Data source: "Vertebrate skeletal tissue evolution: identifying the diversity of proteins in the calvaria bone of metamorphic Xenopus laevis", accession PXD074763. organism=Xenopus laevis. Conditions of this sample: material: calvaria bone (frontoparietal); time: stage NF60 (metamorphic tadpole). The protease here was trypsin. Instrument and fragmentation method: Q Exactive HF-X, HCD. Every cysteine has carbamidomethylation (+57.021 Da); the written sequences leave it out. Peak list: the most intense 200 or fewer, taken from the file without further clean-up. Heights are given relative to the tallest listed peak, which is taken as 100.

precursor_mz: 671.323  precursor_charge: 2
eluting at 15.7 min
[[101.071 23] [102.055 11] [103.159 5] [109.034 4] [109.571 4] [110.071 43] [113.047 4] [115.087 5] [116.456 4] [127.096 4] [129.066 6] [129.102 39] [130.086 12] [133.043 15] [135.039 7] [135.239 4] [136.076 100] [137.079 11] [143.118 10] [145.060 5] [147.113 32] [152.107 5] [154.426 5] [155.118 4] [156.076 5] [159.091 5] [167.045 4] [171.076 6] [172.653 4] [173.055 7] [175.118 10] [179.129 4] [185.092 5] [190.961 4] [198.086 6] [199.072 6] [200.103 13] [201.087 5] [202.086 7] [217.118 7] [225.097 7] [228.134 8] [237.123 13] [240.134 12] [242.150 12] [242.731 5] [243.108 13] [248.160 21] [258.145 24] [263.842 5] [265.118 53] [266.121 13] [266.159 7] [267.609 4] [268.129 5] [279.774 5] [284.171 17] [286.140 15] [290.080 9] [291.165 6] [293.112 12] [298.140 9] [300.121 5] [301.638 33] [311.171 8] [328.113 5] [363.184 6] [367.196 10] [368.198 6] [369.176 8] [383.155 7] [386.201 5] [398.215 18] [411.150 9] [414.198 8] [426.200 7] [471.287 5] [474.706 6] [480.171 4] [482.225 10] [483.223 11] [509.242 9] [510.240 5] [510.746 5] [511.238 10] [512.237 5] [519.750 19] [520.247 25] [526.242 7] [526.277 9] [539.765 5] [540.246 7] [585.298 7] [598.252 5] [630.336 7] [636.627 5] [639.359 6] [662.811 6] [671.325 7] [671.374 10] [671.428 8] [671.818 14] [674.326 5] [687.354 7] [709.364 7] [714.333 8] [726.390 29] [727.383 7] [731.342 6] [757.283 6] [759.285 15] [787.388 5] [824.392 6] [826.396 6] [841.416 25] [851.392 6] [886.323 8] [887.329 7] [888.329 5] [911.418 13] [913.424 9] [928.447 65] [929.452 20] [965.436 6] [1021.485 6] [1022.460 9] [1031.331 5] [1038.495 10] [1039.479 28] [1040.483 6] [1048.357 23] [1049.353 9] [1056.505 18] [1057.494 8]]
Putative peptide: N(+0.98)GIQSDSIQNHK
Estimated probability: 0.98
Mods: deamidation on N1
Matched intensity: 40%
Bonds covered: 10 of 11
Protein: LCCL domain-containing protein (XELAEV_18022646mg, A0A974D3H8)
Position in protein: 473-484
Species: Xenopus laevis
Observed mass: 1340.631 Da
Order not shown by the fragments: N1-G2
Ion assignments: Q immonium = 101.071, H immonium = 110.071, y1-18 = 129.102, y1-17 = 130.086, a2 = 145.060, y1 = 147.113, b2 = 173.055, a3 = 258.145, y2-18 = 266.159, b3-18 = 268.129, y2 = 284.171, b3 = 286.140, a4 = 386.201, y3 = 398.215, b4 = 414.198, b5-18 = 483.223, y4-17 = 509.242, y9-18(2+) = 519.750, y9-17(2+) = 520.247, y4 = 526.277, y10(2+) = 585.298, b6-18 = 598.252, y5 = 639.359, p-17(2+) = 662.811, p(2+) = 671.325, y6-17 = 709.364, y6 = 726.390, y7-17 = 824.392, y7 = 841.416, y8-17 = 911.418, y8 = 928.447, y8 M+1 = 929.452, y9-18 = 1038.495, y9-17 = 1039.479, y9-17 M+1 = 1040.483, y9 = 1056.505